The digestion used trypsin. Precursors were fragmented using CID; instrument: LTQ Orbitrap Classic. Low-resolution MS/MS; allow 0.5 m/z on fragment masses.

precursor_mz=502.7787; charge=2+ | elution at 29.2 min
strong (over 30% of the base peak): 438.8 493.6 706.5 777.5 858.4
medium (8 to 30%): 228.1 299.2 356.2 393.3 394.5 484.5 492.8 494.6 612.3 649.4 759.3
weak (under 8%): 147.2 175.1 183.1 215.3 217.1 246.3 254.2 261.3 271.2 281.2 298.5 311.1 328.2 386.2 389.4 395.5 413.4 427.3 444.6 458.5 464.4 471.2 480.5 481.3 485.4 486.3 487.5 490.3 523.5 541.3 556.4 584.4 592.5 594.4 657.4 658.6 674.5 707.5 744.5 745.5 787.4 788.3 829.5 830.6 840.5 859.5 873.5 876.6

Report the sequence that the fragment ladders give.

The precursor ion at m/z 502.7787 carries charge 2+, so its neutral mass is 1003.543 Da.

y-ion series, C-terminus onward, starting at 19.018 (water plus a proton):
y1 147.2: +128.2 = K/Q
y2 246.3: +99.1 = V
y3 393.3: +147.0 = F
y4 464.4: +71.1 = A
y5 592.5: +128.1 = K/Q
y6 649.4: +56.9 = G
y7 706.5: +57.1 = G
y8 777.5: +71.0 = A
y9 876.6: +99.1 = V
MH+ minus the last y ion: 128.0 = possibly K/Q, or A + G (order not shown)

b-ion series, N-terminus onward, starting at 1.007 (a proton):
b(n) 228.1: +227.1 = possibly A + R, or K/Q + V, or L/I + N (order not shown)
b(n) 299.2: +71.1 = A
b(n) 356.2: +57.0 = G
b(n) 413.4: +57.2 = G
b(n) 541.3: +127.9 = K/Q
b(n) 612.3: +71.0 = A
b(n) 759.3: +147.0 = F
b(n) 858.4: +99.1 = V
The last b ion falls 128.1 short of MH+ minus water, which corresponds to K/Q

That gives (128.0 Da)VAGG(K/Q)AFV(K/Q); these steps do not settle the rest.

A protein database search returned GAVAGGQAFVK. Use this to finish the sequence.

GA accounts for the 128.0 gap (calc. 128.059).
Peptide mass: 1003.545 Da (calculated).

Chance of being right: 99%
Fragment ions:
ion	m/z
y1 +K	147.2
y2 +V	246.3
y3 +F	393.3
y4 +A	464.4
y5 +Q	592.5
y6 +G	649.4
y7 +G	706.5
y8 +A	777.5
y9 +V	876.6
y9²⁺	438.8
b3 +GAV	228.1
b4 +A	299.2
b5 +G	356.2
b6 +G	413.4
b7 +Q	541.3
b8 +A	612.3
b9 +F	759.3
b10 +V	858.4
b4-H2O	281.2
b8-H2O	594.4
b10-H2O	840.5
a4	271.2
precursor-H2O²⁺	493.6
y7 isotope	707.5